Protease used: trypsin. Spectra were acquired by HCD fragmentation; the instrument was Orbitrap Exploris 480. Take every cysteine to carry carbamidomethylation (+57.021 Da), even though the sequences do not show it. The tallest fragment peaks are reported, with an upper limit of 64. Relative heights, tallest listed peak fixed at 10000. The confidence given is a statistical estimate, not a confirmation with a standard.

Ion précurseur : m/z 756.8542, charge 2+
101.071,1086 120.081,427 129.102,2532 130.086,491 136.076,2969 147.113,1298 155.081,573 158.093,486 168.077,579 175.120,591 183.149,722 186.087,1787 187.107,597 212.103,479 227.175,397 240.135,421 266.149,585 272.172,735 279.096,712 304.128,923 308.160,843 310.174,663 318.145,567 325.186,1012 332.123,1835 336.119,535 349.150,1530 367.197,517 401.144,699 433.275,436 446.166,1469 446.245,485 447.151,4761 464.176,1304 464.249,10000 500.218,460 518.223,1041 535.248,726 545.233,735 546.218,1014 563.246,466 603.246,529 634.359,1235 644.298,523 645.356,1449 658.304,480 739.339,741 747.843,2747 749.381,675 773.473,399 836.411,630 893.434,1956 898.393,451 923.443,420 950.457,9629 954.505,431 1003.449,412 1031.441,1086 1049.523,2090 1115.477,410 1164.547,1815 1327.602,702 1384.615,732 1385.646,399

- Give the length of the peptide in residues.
  The peptide is 15 residues long.

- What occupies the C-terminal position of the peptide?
  K, lysine.

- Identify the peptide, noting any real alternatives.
  QGYDVGGSDGLPGYK (confidence 0.99)

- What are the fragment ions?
  147.113 -> y1 | 310.174 -> y2 | 367.197 -> y3 | 464.249 -> y4 | 634.359 -> y6 | 749.381 -> y7 | 836.411 -> y8 | 893.434 -> y9 | 950.457 -> y10 | 1049.523 -> y11 | 1164.547 -> y12 | 1327.602 -> y13 | 186.087 -> b2 | 349.150 -> b3 | 464.176 -> b4 | 563.246 -> b5 | 129.102 -> y1-H2O | 130.086 -> y1-NH3 | 168.077 -> b2-H2O | 332.123 -> b3-NH3 | 446.166 -> b4-H2O | 447.151 -> b4-NH3 | 545.233 -> b5-H2O | 546.218 -> b5-NH3 | 603.246 -> b6-NH3 | 1031.441 -> b11-H2O | 101.071 -> a1 | 158.093 -> a2 | 535.248 -> a5 | 747.843 -> prec-H2O²⁺ | 155.081 -> PG internal | 279.096 -> YD internal | 318.145 -> PGY internal | 325.186 -> GLPG internal | 336.119 -> GYD internal | 136.076 -> immonium Y

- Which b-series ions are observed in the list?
  b2, b3, b4 and b5.

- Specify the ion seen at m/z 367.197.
  Ion: y3. m/z: 367.197. Corresponds to the last 3 residues (GYK), charge 1+.